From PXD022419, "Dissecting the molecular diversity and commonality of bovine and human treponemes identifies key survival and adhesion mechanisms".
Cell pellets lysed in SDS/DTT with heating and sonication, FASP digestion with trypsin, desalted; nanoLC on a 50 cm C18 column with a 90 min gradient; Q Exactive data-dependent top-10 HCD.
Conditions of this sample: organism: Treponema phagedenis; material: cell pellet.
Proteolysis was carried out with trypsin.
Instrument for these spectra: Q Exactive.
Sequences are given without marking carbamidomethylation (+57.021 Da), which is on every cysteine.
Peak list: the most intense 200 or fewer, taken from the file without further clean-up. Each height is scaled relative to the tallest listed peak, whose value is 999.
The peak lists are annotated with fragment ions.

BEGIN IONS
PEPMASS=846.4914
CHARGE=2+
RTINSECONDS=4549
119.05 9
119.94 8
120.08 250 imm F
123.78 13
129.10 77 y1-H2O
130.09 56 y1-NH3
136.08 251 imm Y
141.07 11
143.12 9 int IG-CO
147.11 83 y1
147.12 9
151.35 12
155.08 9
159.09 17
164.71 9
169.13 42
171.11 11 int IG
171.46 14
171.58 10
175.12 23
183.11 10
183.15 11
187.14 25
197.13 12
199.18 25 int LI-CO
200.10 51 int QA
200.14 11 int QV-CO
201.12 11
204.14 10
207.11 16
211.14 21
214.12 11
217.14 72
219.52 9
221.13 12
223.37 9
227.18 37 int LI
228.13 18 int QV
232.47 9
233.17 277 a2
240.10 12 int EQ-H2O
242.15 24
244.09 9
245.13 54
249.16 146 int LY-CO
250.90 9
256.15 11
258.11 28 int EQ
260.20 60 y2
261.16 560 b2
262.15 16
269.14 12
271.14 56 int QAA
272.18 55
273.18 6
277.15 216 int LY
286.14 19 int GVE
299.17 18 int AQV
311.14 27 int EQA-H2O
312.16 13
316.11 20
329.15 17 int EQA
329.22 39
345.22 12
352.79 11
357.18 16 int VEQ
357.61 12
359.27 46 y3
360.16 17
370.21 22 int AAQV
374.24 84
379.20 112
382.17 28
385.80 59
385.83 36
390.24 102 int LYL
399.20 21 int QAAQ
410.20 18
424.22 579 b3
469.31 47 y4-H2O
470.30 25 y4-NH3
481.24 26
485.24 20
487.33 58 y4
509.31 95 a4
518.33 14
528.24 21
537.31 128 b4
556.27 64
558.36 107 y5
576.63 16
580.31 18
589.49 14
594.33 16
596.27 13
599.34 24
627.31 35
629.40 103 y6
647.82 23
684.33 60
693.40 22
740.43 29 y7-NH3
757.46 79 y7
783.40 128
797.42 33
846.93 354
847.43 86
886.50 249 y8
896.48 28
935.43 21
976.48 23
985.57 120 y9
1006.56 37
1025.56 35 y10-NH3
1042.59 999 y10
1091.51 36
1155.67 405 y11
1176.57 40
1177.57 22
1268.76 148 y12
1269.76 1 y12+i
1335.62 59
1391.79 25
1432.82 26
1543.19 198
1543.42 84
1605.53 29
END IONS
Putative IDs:
  FLYLIGVEQAAQVLK (very high)
PTMs: none; Formula: C81H130N18O21; Calculated mass: 1690.9658 Da; Explained intensity: 68%; Bonds covered: 13 of 14